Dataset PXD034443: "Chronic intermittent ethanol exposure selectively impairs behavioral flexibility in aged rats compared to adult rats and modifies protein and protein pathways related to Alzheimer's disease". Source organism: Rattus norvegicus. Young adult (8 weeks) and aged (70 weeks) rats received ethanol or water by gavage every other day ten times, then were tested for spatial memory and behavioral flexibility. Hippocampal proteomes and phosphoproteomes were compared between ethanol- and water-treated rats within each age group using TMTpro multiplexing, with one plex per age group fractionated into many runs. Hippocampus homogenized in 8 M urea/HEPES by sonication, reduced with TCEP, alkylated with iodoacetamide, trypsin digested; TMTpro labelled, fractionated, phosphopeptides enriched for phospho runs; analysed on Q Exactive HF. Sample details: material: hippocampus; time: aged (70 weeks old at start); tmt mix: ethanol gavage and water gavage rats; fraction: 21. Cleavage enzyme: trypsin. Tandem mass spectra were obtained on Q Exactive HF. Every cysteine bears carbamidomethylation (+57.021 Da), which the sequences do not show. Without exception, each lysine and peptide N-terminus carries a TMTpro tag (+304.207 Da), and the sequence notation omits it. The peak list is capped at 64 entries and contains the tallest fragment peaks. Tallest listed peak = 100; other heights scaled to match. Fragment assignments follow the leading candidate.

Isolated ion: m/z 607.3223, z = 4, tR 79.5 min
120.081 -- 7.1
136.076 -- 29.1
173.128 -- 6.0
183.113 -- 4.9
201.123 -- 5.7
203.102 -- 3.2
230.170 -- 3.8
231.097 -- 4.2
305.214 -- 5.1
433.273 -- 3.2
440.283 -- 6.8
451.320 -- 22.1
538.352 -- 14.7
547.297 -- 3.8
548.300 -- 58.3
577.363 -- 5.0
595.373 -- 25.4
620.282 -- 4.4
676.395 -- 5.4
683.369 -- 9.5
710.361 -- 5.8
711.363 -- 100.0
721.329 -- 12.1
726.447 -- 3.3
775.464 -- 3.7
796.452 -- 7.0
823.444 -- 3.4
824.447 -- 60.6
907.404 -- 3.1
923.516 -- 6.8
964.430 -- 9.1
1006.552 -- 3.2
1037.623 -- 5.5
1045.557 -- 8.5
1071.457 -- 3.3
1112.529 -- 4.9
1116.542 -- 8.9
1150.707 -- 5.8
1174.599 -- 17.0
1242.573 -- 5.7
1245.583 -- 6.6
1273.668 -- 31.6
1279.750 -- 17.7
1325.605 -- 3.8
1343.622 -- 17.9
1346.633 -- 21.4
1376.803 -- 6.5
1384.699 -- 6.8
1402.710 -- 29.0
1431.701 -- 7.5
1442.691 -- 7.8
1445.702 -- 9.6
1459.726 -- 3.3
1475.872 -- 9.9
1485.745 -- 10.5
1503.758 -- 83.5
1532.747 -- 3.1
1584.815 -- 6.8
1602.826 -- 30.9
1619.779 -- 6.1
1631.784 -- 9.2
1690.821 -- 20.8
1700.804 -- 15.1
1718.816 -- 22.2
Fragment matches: 451.32 y1 +K; 538.35 y2 +S; 595.37 y3 +G; 1174.60 y9; 1273.67 y10 +V; 1402.71 y11 +E; 1503.76 y12 +T; 1602.83 y13 +V; 433.27 b2 +GA; 548.30 b3 +D; 711.36 b4 +Y; 824.45 b5 +L; 923.52 b6 +V; 1631.78 b13; 1718.82 b14 +S; 577.36 y3-H2O; 1384.70 y11-H2O; 1485.75 y12-H2O; 1584.82 y13-H2O; 1006.55 b7-H2O; 1700.80 b14-H2O; 683.37 a4; 796.45 a5; 1690.82 a14; 173.13 VT-CO internal; 183.11 VT-H2O internal; 201.12 VT internal; 203.10 TE-CO internal; 231.10 TE internal; 136.08 Y immonium; 305.21 whole tag
What it could be:
  GADYLVTEVENGGSLGSK plus a sodium ion in place of a proton (+21.982 Da), site not determined	0.90
Precursor neutral mass: 2425.260 Da